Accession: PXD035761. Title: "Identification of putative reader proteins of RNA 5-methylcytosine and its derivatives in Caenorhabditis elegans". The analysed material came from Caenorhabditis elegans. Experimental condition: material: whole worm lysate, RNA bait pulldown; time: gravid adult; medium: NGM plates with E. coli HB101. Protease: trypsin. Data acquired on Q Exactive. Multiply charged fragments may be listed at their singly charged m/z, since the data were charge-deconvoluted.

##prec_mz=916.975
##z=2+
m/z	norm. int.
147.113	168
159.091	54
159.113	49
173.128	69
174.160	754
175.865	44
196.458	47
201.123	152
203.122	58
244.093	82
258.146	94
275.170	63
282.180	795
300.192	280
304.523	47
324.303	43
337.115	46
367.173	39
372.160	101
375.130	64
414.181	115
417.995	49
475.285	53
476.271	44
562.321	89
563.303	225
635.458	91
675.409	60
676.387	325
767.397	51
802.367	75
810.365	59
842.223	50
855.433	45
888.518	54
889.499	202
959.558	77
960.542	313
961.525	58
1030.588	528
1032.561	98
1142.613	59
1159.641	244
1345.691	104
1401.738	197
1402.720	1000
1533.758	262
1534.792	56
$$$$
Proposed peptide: ISVMGGEQAANVLSTVQ(deam)K
Probability correct: 55%
Next best: ISVMGGEQAAN(deam)VLSTVQK (prob. 15%); ISVMGGEQ(deam)AANVLSTVQK (prob. 5%)
Positional isomers that this scan does not fully resolve.
Peak assignments for the first candidate: y1+ at 147.113, a2+ at 173.128, b2+ at 201.123, internal GGE at 244.093, y2-H2O+ at 258.146, b3-H2O+ at 282.180, b3+ at 300.192, y4+ at 476.271, y5+ at 563.303, y6+ at 676.387, y8+ at 889.499, y9+ at 960.542, y11-NH3+ at 1142.613, y11+ at 1159.641, y13+ at 1345.691, y14+ at 1402.720, y15+ at 1533.758